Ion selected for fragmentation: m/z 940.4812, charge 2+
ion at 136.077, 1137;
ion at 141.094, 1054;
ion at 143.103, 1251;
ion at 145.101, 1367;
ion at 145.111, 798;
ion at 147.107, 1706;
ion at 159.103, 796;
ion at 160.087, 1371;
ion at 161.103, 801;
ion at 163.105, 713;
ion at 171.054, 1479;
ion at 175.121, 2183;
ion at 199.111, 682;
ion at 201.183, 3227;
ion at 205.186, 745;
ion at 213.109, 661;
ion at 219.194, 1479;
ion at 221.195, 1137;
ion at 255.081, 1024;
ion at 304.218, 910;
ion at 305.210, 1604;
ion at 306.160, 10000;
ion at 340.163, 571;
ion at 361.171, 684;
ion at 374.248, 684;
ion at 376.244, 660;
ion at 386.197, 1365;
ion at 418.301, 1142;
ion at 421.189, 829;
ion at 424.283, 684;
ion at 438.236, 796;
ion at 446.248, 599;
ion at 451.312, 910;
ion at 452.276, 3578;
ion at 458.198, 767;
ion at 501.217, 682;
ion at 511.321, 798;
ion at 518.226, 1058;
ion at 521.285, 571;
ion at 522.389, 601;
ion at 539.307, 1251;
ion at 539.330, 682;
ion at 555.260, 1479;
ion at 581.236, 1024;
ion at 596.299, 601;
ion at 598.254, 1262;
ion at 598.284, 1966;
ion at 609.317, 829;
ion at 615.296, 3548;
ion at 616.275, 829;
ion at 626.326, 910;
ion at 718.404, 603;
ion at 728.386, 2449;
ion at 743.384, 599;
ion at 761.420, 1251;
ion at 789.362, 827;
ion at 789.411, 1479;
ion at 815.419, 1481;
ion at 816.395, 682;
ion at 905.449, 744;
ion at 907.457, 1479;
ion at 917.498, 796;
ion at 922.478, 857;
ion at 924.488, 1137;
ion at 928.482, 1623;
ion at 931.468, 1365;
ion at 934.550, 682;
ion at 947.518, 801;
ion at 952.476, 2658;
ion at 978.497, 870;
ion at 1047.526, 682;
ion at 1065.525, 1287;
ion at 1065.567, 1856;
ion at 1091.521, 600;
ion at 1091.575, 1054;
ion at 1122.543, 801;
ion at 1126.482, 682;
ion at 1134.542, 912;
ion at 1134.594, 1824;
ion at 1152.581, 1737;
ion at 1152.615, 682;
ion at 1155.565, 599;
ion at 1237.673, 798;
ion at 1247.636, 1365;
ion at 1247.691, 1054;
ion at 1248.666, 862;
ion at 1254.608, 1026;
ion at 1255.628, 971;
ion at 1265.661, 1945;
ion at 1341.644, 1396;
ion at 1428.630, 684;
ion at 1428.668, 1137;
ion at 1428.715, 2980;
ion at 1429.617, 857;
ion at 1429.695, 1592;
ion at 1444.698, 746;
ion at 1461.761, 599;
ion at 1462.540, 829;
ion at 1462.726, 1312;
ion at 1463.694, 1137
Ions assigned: 175.121 y1 +R, 306.160 y2 +M, 421.189 y3 +D, 615.296 y5 +PP, 728.386 y6 +L, 815.419 y7 +S, 928.482 y8 +L, 1091.575 y9 +Y, 1254.608 y10 +Y, 1341.644 y11 +S, 1428.668 y12 +S, 452.276 b1 +[iTRAQ8plex]-F, 539.307 b2 +S, 789.411 b4 +SY, 952.476 b5 +Y, 1065.567 b6 +L, 1152.581 b7 +S, 1265.661 b8 +L, 501.217 y4-NH3, 598.254 y5-NH3, 1047.526 b6-H2O, 1134.594 b7-H2O, 424.283 a1, 511.321 a2, 761.420 a4, 1237.673 a8, 931.468 parent-H2O++, 136.077 imm Y
Best hit: [iTRAQ8plex]-FSSYYLSLPPDMR, probability 0.99
Chemical formula: C80[13C]7H130N19[15N]O24S
Error: -0.8 ppm
Bonds covered: 11 of 12
Species: Mus musculus
Observed mass: 1878.948 Da
Order not shown by the fragments: none

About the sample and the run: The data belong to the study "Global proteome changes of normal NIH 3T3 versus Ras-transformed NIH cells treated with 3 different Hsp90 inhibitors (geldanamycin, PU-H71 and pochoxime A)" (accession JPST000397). The material is from Mus musculus. Recorded for this sample: material: cultured fibroblast cells; time: 24 h treatment; medium: DMEM with 10% fetal bovine serum; mixed in run: normal NIH-3T3 and Ras-transformed NIH-3T3 cells treated with vehicle (DMSO), geldanamycin, PU-H71 or pochoxime A. The protease here was trypsin. The instrument used was TripleTOF 5600.